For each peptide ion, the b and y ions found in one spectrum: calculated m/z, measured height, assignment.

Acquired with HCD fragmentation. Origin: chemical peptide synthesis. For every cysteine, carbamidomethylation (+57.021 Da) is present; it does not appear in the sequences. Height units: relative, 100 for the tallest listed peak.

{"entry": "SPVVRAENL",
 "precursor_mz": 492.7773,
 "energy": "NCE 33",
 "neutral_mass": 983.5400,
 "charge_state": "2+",
 "x": [132.102,185.092,246.145,284.160,370.208,383.229,427.230,449.261,539.330,602.326,610.367,701.394,739.410,800.462,853.453,897.515],
 "intensity": [11,34,7,13,3,2,3,28,6,24,3,84,20,100,22,11],
 "assignment": ["y1","b2","y2","b3","b7 2+","b4","b8 2+","y8 2+","b5","y5","b6","y6","b7","y7","b8","y8"]}

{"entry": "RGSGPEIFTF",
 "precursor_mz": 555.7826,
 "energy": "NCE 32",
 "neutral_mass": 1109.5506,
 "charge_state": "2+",
 "x": [166.086,267.134,292.643,349.185,358.183,414.202,473.243,584.279,697.363,844.431,945.479],
 "intensity": [41,45,4,4,5,2,9,94,100,57,14],
 "assignment": ["y1","y2","b6 2+","b7 2+","b4","y3","b9 2+","b6","b7","b8","b9"]}

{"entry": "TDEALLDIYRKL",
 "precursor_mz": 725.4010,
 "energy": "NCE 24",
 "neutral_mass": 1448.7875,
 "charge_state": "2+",
 "x": [132.102,217.082,260.197,346.124,416.298,417.162,460.782,517.324,530.246,552.842,579.361,595.806,617.364,643.330,659.854,674.877,692.445,758.357,807.472,871.441,920.556,1033.641,1104.678,1190.605,1233.720],
 "intensity": [4,31,20,38,17,74,2,9,60,26,36,8,84,26,18,12,56,31,98,9,100,45,19,18,8],
 "assignment": ["y1","b2","y2","b3","y3","b4","y7 2+","y8 2+","b5","y9 2+","y4","b10 2+","y10 2+","b6","b11 2+","y11 2+","y5","b7","y6","b8","y7","y8","y9","b10","y10"]}

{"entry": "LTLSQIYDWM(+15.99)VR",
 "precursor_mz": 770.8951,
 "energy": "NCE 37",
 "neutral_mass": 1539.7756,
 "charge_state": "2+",
 "x": [175.119,215.139,274.187,328.223,415.255,421.223,543.314,607.302,722.329,885.392,934.488,998.476,1126.535,1213.567],
 "intensity": [32,48,11,3,7,4,100,38,19,57,64,29,7,17],
 "assignment": ["y1","b2","y2","b3","b4","y3","b5","y4","y5","y6","b8","y7","y8","y9"]}

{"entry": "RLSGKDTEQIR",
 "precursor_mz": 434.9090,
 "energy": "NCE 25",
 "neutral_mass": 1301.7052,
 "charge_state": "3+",
 "x": [175.119,270.192,271.674,288.203,323.680,329.188,357.224,379.711,381.193,414.246,416.262,444.233,445.241,508.262,517.267,542.341,545.304,564.804,573.809,646.352,657.368,761.379,946.495,1033.527],
 "intensity": [27,8,12,19,15,100,10,25,6,48,79,15,4,8,6,48,71,10,12,81,21,60,2,2],
 "assignment": ["y1","b2","b5 2+","y2","y5 2+","b6 2+","b3","b7 2+","y6 2+","b4","y3","b8 2+","y7 2+","b9 2+","y9 2+","b5","y4","b10 2+","y10 2+","y5","b6","y6","y8","y9"]}

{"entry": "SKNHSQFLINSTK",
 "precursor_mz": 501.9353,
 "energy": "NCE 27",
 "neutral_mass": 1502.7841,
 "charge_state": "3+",
 "x": [147.113,216.134,248.160,277.638,335.193,338.205,341.667,411.740,415.201,449.235,467.236,471.743,519.285,528.285,554.268,562.320,585.307,644.836,675.404,682.327,822.472,829.395,942.479,1037.563],
 "intensity": [14,10,5,10,10,5,29,5,43,52,14,62,5,14,5,100,5,43,62,10,48,14,10,5],
 "assignment": ["y1","b2","y2","b5 2+","y3","y6 2+","b6 2+","y7 2+","b7 2+","y4","b4","b8 2+","y9 2+","b9 2+","b5","y5","b10 2+","y11 2+","y6","b6","y7","b7","b8","y9"]}

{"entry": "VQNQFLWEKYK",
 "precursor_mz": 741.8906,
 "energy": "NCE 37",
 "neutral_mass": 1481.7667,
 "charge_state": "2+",
 "x": [147.113,228.134,310.176,342.177,438.271,470.236,567.314,617.304,753.393,866.477,1013.545,1141.604,1255.647],
 "intensity": [35,100,75,22,63,7,42,7,63,45,34,11,27],
 "assignment": ["y1","b2","y2","b3","y3","b4","y4","b5","y5","y6","y7","y8","y9"]}

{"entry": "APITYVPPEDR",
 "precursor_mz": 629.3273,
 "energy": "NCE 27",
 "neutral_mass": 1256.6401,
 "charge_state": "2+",
 "x": [169.097,175.119,282.181,290.146,307.151,383.229,516.241,546.292,593.809,613.294,645.361,712.362,875.426,976.473,1089.557],
 "intensity": [19,6,10,4,2,11,4,10,9,100,17,31,31,52,15],
 "assignment": ["b2","y1","b3","y2","y5 2+","b4","y4","b5","y10 2+","y5","b6","y6","y7","y8","y9"]}

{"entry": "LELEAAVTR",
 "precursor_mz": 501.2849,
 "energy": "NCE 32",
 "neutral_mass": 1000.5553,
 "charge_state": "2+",
 "x": [175.119,243.134,276.167,356.218,375.235,380.222,446.272,485.261,517.309,646.352,759.436,888.479],
 "intensity": [10,100,7,7,10,2,22,1,63,56,93,17],
 "assignment": ["y1","b2","y2","b3","y3","y7 2+","y4","b4","y5","y6","y7","y8"]}